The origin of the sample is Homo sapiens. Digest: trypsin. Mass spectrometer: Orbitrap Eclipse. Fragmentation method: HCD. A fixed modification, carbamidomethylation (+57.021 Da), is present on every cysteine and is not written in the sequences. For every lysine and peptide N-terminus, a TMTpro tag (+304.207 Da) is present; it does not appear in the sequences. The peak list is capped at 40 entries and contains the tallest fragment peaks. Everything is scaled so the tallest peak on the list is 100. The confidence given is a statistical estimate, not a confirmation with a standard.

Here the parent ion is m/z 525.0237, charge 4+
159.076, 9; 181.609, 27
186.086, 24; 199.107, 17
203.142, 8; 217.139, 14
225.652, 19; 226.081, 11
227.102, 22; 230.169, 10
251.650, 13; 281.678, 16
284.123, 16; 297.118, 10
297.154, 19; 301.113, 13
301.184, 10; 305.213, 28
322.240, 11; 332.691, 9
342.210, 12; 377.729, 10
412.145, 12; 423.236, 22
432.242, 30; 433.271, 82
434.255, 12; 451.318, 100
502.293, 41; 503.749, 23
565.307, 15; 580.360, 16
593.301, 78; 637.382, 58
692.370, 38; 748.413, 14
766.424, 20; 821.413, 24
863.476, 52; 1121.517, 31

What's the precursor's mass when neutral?
With 1.00728 as the proton mass, (m/z − 1.00728) × 4 = 2096.066 Da.

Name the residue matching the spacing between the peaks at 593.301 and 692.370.
The distance between the peaks is 99.069, which fits the residue mass of valine (V), 99.068.

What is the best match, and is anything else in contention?
QCVENADLPEGEK
Probability: 99%

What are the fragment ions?
451.318,y1
580.360,y2
637.382,y3
766.424,y4
863.476,y5
432.242,y5(2+)
433.271,b1
593.301,b2
692.370,b3
821.413,b4
1121.517,b7
281.678,y2-H2O(2+)
748.413,y4-H2O
423.236,y5-H2O(2+)
565.307,a2
186.086,int NA
199.107,int PE-CO
227.102,int PE
284.123,int PEG
301.113,int NAD
305.213,whole tag

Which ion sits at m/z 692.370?
mz=692.370; ion=b3; description=the first 3 residues (QCV), charge 1+

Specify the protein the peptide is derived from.
26S proteasome non-ATPase regulatory subunit 1 (PSMD1, Q99460), residues 111 to 123.